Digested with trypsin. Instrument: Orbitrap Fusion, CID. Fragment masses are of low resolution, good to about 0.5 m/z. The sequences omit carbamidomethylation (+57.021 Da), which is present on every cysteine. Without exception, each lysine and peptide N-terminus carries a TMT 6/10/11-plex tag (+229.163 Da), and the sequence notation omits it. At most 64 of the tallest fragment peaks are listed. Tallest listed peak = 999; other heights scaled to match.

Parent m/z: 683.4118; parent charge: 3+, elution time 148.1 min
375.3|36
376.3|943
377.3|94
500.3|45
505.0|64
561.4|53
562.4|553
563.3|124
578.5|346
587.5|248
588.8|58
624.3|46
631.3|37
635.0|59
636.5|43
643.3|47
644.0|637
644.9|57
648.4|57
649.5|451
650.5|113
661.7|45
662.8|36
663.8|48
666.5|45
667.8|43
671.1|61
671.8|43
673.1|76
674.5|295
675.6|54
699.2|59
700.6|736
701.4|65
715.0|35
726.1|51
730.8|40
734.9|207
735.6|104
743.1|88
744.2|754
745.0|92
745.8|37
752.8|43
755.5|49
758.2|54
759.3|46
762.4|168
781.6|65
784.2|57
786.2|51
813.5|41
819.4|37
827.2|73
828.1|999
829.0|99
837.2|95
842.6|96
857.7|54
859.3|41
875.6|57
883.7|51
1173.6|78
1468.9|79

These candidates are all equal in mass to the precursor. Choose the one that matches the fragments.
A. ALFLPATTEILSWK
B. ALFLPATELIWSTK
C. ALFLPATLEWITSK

Answer: A
Totals of matched b and y ions: 10 for A, 6 for B and 5 for C.

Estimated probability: 0.99
Peak identities:
* 828.1 = b13-H2O 2+
* 376.3 = y1
* 744.2 = b12 2+
* 700.6 = b11 2+
* 644.0 = b10 2+
* 562.4 = y2
* 649.5 = y3
* 578.5 = b9-H2O 2+
* 674.5 = b4
* 587.5 = b9 2+
* 734.9 = b12-H2O 2+
* 762.4 = y4
* 563.3 = y2 iso1
* 650.5 = y3 iso1
* 842.6 = b6
* 837.2 = b13 2+
* 377.3 = y1 iso1
* 1468.9 = b12-H2O
* 1173.6 = b9
* 635.0 = b10-H2O 2+
* 875.6 = y5
* 857.7 = y5-H2O
* 675.6 = b4 iso1
* 561.4 = b3